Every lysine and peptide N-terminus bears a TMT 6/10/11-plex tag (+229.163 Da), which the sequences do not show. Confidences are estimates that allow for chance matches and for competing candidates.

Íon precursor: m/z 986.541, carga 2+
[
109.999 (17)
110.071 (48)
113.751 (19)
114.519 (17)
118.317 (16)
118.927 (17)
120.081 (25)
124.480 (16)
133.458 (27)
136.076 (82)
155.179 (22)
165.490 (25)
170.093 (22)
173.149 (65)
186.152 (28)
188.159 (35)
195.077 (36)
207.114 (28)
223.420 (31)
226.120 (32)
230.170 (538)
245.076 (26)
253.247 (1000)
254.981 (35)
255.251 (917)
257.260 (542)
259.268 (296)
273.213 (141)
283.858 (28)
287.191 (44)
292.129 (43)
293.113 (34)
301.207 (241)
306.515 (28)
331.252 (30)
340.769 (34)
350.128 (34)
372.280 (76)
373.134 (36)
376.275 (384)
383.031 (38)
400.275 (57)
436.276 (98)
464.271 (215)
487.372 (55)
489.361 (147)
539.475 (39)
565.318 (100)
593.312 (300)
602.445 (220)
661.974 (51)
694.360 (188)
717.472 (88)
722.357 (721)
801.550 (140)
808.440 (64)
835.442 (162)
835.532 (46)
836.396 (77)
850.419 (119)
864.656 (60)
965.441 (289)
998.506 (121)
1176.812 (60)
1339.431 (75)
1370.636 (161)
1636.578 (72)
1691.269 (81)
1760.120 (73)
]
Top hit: AYEEIYQEDLIK
Chance of being right: 99%
Modified residues: only the fixed ones
Chemical formula: C85[13C]8H144N16[15N]2O28
Calculated mass: 1971.0607 Da
Intensity explained: 44%
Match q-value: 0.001
Measured neutral mass: 1971.067 Da
Residues the ladder does not order: Q7-E8
Matched peaks: 376.275 y1, 489.361 y2, 602.445 y3, 717.472 y4, 301.207 b1, 464.271 b2, 593.312 b3, 722.357 b4, 835.442 b5, 998.506 b6, 1370.636 b9, 273.213 a1, 436.276 a2, 565.318 a3, 694.360 a4, 373.134 internal QED, 136.076 imm(Y), 230.170 intact tag

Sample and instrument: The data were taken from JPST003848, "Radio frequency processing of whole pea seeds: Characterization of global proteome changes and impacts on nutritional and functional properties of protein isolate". Sample organism: Lathyrus oleraceus subsp. oleraceus. The sample: material: seed protein isolate. The proteins had been digested by trypsin. The instrument was Q Exactive.